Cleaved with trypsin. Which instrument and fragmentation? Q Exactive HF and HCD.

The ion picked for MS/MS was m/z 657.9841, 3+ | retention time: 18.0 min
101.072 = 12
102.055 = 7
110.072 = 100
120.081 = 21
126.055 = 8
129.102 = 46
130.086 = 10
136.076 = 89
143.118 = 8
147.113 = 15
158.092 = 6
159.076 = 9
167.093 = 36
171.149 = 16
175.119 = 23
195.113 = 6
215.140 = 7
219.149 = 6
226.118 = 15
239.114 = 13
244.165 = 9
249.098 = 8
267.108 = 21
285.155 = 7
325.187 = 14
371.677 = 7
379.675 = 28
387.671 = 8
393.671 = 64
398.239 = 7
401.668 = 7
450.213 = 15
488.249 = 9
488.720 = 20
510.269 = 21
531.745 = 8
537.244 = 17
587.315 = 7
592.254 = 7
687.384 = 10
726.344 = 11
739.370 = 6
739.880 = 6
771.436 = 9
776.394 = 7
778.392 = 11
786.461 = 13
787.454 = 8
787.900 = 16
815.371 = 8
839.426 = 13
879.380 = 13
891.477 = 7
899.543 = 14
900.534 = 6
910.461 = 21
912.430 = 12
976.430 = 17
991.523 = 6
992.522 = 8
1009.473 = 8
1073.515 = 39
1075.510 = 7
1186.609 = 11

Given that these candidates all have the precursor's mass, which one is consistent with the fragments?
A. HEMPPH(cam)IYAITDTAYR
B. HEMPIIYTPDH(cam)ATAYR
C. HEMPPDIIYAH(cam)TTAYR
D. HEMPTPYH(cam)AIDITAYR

A
Matched fragment ions of the b and y series: 13 for A, 5 for B, 6 for C and 5 for D.

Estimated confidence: good, 90%
Labelled peaks: 110.072 -> imm. H; 136.076 -> imm. Y; 393.671 -> b6++; 175.119 -> y1; 910.461 -> y8; 510.269 -> y4; 267.108 -> b2; 787.900 -> y13++; 450.213 -> b7++; 239.114 -> a2; 839.426 -> y7; 1186.609 -> y10; 726.344 -> y6; 531.745 -> b8++; 249.098 -> b2-H2O; 102.055 -> imm. E; 592.254 -> b5; 215.140 -> internal-IT; 195.113 -> internal-PP; 739.370 -> y12++; 158.092 -> y1-NH3